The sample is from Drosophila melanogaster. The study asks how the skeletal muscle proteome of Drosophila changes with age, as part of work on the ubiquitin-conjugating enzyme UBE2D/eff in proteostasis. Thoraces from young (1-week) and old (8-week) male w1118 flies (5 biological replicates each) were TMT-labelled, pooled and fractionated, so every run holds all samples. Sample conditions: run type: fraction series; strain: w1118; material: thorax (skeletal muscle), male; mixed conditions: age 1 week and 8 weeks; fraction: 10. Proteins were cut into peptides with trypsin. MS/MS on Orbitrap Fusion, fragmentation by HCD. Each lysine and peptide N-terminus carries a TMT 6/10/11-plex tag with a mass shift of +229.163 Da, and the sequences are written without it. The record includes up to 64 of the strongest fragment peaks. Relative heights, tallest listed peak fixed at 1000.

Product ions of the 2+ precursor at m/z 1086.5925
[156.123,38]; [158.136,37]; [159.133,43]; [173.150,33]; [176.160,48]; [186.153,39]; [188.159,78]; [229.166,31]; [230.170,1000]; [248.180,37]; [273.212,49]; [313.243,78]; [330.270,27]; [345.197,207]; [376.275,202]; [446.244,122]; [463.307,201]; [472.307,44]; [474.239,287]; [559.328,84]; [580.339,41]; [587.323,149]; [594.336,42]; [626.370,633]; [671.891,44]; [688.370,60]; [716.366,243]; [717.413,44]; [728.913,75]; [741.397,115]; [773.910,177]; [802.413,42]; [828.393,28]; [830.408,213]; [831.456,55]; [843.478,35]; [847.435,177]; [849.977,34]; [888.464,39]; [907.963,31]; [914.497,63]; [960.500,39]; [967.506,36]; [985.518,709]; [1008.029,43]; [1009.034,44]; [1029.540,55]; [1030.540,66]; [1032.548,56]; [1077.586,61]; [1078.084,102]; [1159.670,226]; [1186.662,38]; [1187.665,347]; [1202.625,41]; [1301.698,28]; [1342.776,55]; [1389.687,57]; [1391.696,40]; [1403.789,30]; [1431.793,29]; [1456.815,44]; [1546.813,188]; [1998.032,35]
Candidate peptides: {"DELENKPFDYSK": "99%"}
Elemental formula: C90[13C]12H157N18[15N]3O30
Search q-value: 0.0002
Source protein: MICOS complex subunit Mic60 (Mitofilin, P91928)
Residues: 659-670
Species: Drosophila melanogaster
Measured neutral mass: 2171.170 Da
Order not shown by the fragments: none
Explained peaks: y1 376.275; y2 463.307; y3 626.370; y4 741.397; y5 888.464; y6 985.518; y7 1342.776; y7^2 671.891; y8 1456.815; y8^2 728.913; y10^2 849.977; y11^2 914.497; b1 345.197; b2 474.239; b3 587.323; b4 716.366; b5 830.408; b6 1187.665; b6^2 594.336; b8 1431.793; b9 1546.813; b9^2 773.910; y6-18 967.506; a2 446.244; a3 559.328; a4 688.370; a5 802.413; a6 1159.670; a8 1403.789; p-18^2 1077.586; p-17^2 1078.084; internal-NK 472.307; internal-KPFD 717.413; whole tag 230.170